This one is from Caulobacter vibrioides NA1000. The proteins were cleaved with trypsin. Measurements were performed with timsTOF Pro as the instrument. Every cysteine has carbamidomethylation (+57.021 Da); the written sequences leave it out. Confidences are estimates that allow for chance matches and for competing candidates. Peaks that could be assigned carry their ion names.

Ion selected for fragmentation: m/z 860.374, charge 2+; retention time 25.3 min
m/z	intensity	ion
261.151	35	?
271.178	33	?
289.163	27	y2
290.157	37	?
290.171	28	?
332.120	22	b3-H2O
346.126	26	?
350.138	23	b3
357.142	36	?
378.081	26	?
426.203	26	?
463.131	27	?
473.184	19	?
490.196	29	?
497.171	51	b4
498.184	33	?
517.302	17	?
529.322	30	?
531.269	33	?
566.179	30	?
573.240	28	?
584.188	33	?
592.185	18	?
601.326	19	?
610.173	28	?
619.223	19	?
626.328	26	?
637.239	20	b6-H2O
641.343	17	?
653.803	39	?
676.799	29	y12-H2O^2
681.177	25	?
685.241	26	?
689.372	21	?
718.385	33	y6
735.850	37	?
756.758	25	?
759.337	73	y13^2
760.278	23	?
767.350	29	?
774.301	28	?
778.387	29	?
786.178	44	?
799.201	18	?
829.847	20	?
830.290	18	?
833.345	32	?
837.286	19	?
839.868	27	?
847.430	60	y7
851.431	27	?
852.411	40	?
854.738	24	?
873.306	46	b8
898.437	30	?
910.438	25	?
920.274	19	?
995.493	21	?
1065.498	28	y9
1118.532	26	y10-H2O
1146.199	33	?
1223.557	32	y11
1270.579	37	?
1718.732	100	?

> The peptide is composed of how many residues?
15 residues long.

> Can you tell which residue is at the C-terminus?
Residue: arginine (R).

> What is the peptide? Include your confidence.
DSFM[Oxidation]SAM[Oxidation]AETTNINR
Confidence in the match: 99%
Lower-ranked matches: -